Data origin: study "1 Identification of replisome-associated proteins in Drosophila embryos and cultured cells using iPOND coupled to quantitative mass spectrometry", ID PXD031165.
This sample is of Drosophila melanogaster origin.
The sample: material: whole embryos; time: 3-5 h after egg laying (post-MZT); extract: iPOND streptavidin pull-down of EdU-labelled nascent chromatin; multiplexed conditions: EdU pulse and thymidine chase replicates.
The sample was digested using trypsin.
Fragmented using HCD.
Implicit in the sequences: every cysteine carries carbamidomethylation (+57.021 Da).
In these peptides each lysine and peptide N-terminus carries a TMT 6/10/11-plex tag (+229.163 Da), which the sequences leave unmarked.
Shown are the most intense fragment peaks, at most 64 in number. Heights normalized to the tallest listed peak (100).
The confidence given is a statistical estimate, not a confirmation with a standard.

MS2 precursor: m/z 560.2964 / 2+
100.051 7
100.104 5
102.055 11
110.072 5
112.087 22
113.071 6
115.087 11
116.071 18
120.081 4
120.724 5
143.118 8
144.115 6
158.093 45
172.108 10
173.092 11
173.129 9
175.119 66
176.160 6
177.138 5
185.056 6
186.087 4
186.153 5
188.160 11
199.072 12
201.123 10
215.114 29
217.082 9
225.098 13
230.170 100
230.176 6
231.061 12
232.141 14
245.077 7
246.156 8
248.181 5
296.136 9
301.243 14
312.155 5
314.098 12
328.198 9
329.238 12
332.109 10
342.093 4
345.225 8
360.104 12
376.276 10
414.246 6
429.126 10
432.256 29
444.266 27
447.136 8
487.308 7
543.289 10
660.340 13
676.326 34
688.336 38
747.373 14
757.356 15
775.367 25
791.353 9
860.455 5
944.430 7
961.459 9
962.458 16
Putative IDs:
- VDDESLGR | 99%
Modified residues: only the fixed ones | Explained intensity: 73% | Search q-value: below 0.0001 | Residues whose order the peaks leave open: D3-E4
Explained peaks:
m/z 230.170: cleaved tag
m/z 175.119: y1
m/z 158.093: y1-17
m/z 688.336: b4
m/z 676.326: y6
m/z 432.256: y4
m/z 215.114: y2-17
m/z 444.266: b2
m/z 775.367: b5
m/z 112.087: imm R-17
m/z 757.356: b5-18
m/z 747.373: a5
m/z 232.141: y2
m/z 301.243: a1
m/z 660.340: a4
m/z 231.061: internal DD
m/z 360.104: internal DDE
m/z 329.238: b1
m/z 199.072: internal ES-18
m/z 314.098: internal DES-18
m/z 102.055: imm E
m/z 543.289: y5-18
m/z 332.109: internal DES
m/z 201.123: internal SL
m/z 328.198: y3-17
m/z 217.082: internal ES
m/z 173.129: internal SL-28
m/z 791.353: y7
m/z 447.136: internal DDES
m/z 345.225: y3
m/z 245.077: internal DE
m/z 414.246: y4-18
m/z 342.093: internal DDE-18